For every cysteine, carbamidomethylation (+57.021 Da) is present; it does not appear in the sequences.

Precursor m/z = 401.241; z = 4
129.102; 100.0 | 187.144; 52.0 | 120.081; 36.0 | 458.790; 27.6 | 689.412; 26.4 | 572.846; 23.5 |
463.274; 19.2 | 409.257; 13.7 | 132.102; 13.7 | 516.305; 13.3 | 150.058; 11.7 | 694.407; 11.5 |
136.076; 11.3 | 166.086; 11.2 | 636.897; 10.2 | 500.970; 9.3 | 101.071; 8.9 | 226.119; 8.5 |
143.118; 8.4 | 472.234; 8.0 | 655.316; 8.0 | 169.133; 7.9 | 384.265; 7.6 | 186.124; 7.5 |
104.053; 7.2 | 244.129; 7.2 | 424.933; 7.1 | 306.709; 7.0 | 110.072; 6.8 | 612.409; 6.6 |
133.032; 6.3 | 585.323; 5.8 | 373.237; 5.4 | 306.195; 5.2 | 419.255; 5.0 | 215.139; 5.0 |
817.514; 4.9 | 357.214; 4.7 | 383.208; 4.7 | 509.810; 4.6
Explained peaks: y1 +M (150.058) | y6 (689.412) | y7 +K (817.514) | y7++ (409.257) | y8++ +V (458.790) | y8+++ (306.195) | y9++ +D (516.305) | y10++ +L (572.846) | y11++ +K (636.897) | y11+++ (424.933) | y12++ +D (694.407) | y12+++ (463.274) | y13+++ +L (500.970) | b2 +TL (215.139) | a2 (187.144) | internal KG (186.124) | internal DK (244.129) | internal LDK (357.214) | imm. M (104.053)
Best candidate: TLDKLDVKGKRVVM, 99%
PTMs: none
Monoisotopic mass: 1600.9334 Da
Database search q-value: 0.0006
Source protein: Phosphoglycerate kinase 1 (PGK1, P00558)
Taxon: Homo sapiens
Neutral mass: 1600.935 Da
Order not shown by the fragments: G9-V13

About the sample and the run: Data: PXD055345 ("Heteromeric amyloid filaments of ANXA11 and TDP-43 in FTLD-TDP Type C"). The sample analysed here came from Homo sapiens. Sarkosyl-insoluble filaments, HFIP disassembly, urea, reduction/alkylation, chymotrypsin digestion, STAGE-tip fractionation (5-60% MeCN), nanoLC C18, Q Exactive Plus, DDA top15. Conditions of this sample: material: prefrontal cortex, sarkosyl-insoluble filament extract; clinical group: FTLD-TDP type C; extract: sarkosyl-insoluble, chymotrypsin digest; fraction: 4. For digestion, chymotrypsin was used. MS/MS on Q Exactive Plus, fragmentation by HCD.